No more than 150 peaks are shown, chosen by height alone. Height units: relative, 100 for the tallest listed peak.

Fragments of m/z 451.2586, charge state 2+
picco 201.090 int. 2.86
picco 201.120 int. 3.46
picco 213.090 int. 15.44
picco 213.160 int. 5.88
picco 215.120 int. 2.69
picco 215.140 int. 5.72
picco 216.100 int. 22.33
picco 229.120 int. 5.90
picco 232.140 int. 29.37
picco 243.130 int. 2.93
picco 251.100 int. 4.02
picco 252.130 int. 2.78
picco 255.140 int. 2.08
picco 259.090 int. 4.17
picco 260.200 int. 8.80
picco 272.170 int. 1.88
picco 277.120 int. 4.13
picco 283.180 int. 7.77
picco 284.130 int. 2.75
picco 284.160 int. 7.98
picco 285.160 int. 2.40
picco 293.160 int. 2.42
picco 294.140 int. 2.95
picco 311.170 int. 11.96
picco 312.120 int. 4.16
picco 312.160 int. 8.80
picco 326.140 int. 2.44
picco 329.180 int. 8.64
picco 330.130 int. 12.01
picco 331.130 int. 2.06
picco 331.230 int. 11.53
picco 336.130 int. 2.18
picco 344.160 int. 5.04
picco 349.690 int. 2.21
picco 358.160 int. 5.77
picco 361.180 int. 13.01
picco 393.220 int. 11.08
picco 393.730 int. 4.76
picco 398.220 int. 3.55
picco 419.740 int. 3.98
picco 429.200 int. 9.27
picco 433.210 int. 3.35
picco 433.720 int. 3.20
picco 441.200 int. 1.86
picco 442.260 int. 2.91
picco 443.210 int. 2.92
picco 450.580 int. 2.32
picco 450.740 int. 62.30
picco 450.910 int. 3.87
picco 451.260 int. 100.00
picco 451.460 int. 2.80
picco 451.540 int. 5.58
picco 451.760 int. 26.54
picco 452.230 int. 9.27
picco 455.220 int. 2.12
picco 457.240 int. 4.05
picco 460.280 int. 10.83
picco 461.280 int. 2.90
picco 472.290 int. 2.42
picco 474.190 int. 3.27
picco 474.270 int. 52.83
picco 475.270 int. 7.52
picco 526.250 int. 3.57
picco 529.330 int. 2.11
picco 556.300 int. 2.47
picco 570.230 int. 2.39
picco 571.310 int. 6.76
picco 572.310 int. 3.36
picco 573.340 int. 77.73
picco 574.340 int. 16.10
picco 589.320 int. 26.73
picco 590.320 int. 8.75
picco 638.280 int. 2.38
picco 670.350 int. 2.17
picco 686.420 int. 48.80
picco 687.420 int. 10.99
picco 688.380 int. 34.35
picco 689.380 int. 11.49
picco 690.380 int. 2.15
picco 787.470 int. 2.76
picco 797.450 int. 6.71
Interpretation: NTLVIEGR, probability 0.99
Modified residues: none | Chemical formula: C38H68N12O13 | Monoisotopic mass: 900.5029 Da | Intensity explained: 55% | Bonds covered: 6 of 7 | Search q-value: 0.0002 | Measured neutral mass: 900.503 Da
Fragment assignments: int(LV) 213.160, int(TL) 215.140, b2+ 216.100, y4-NH3++ 229.120, y2+ 232.140, b3-H2O+ 311.170, b3-NH3+ 312.160, b3+ 329.180, y3-NH3+ 344.160, y3+ 361.180, precursor-H2O++ 442.260, precursor++ 451.260, precursor++ isotope 451.760, y4-NH3+ 457.240, y4+ 474.270, y4+ isotope 475.270, y5-NH3+ 556.300, y5+ 573.340, y5+ isotope 574.340, y6+ 686.420, y6+ isotope 687.420, y7+ 787.470

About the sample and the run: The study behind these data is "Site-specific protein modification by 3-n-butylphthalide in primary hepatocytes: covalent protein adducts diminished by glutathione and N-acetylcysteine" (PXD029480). Origin (species): Rattus norvegicus. Proteolysis: trypsin. The mass spectrometer was Q Exactive HF-X.